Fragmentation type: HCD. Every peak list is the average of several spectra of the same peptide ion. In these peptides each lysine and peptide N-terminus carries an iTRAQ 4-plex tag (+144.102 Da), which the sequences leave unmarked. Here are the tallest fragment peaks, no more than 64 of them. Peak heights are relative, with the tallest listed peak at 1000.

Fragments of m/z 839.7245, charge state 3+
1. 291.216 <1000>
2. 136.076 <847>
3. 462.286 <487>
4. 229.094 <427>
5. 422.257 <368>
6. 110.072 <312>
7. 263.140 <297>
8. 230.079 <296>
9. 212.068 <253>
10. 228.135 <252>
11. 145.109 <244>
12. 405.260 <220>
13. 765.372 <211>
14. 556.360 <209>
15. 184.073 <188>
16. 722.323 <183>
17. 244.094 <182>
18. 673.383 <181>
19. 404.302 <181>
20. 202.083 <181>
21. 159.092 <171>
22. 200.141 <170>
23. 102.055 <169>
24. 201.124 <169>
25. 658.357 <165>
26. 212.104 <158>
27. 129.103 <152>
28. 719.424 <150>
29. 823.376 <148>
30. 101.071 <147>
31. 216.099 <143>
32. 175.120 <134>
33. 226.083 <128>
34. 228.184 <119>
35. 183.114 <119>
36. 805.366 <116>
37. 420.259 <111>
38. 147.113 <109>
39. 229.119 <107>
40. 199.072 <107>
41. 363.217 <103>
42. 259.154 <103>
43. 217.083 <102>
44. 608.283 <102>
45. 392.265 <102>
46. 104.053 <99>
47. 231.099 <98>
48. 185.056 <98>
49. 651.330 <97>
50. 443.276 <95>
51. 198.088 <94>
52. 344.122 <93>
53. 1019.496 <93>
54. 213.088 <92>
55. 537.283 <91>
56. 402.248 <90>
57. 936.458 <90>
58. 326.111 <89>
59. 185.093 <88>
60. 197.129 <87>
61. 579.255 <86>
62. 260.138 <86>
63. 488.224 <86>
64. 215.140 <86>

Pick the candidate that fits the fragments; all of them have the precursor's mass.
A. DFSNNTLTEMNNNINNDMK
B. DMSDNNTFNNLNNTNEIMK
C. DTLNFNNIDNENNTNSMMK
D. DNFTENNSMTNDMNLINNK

The answer is A, DFSNNTLTEMNNNINNDMK. b and y ions matched to peaks: 10 for A, 3 for B, 3 for C and 3 for D.

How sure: 0.99
Annotation: 291.22 y1, 422.26 y2, 537.28 y3, 651.33 y4, 765.37 y5, 260.14 b1, 608.28 b4, 722.32 b5, 823.38 b6, 936.46 b7, 805.37 b6-H2O, 1019.50 b8-H2O, 344.12 int. NND, 102.06 imm. E, 104.05 imm. M, 145.11 whole tag